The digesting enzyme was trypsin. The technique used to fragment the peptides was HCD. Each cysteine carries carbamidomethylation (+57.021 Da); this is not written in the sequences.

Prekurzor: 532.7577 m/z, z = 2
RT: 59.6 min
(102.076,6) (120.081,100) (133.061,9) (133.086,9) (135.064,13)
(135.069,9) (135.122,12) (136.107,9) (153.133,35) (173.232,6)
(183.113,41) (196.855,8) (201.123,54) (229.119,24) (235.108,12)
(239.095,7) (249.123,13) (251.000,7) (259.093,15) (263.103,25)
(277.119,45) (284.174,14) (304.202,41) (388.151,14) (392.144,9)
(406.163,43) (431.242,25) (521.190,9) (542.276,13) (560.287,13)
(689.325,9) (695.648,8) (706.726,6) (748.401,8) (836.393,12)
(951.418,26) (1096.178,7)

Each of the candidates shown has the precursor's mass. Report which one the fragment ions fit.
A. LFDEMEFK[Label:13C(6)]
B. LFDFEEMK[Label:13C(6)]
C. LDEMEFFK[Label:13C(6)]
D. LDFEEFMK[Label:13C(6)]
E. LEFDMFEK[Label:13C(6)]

LDFEEFMK[Label:13C(6)], candidate D. b and y ions matched to peaks: 4 for A, 4 for B, 4 for C, 8 for D and 3 for E.

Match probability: 99%
Labelled peaks: {"120.081": "Imm-F", "135.122": "y1-H2O+", "136.107": "y1-NH3+", "153.133": "y1+", "201.123": "a2+", "229.119": "b2+", "235.108": "DF-CO internal", "249.123": "FE-CO internal", "259.093": "EE internal", "263.103": "DF internal", "277.119": "FE internal", "284.174": "y2+", "388.151": "FEE-H2O internal", "392.144": "DFE internal", "406.163": "FEE internal", "431.242": "y3+", "521.190": "DFEE internal", "542.276": "y4-H2O+", "560.287": "y4+", "689.325": "y5+", "836.393": "y6+", "951.418": "y7+"}